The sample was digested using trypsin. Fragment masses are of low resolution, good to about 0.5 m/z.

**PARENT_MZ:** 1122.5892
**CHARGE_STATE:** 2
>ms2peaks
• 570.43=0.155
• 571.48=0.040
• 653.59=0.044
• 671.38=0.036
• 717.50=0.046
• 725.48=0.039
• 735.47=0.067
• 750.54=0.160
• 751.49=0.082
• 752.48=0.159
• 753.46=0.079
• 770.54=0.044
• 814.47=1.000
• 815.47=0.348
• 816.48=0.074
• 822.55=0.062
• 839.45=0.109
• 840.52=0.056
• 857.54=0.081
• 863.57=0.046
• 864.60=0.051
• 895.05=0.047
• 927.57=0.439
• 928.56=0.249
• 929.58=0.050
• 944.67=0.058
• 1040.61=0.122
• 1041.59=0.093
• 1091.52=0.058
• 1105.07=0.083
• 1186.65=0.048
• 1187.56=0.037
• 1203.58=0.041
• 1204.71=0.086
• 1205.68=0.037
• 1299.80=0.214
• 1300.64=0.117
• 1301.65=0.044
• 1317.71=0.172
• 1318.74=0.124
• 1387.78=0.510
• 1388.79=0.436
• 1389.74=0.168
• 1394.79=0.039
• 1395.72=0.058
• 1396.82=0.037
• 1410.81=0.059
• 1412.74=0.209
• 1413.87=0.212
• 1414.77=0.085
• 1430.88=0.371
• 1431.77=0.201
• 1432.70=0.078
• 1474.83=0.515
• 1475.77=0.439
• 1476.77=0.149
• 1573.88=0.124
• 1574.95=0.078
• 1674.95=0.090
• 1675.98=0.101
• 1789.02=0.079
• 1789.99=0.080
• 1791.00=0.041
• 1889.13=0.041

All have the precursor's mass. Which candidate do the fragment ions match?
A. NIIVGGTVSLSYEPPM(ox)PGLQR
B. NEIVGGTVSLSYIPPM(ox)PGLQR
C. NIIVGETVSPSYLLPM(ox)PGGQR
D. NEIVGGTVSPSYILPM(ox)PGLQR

Answer: D, NEIVGGTVSPSYILPM(ox)PGLQR. Matches among the b and y ions: 9 for A, 15 for B, 0 for C and 19 for D.

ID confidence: 99%
Fragment matches:
570.43	y5 or b6
671.38	b7
717.50	y6
752.48	b8-H2O
770.54	b8
814.47	y7
815.47	y7 13C
839.45	b9-H2O
857.54	b9
895.05	y17++
927.57	y8
928.56	y8 13C
944.67	y18++
1040.61	y9
1041.59	b11
1203.58	y10
1204.71	b12
1205.68	b12 13C
1299.80	b13-H2O
1300.64	b13-H2O 13C
1317.71	b13
1318.74	b13 13C
1387.78	y12
1388.79	y12 13C
1412.74	b14-H2O
1413.87	b14-NH3
1414.77	b14-NH3 13C
1430.88	b14
1431.77	b14 13C
1474.83	y13
1475.77	y13 13C
1573.88	y14
1574.95	y14 13C
1674.95	y15
1675.98	y15 13C
1789.02	y17
1789.99	y17 13C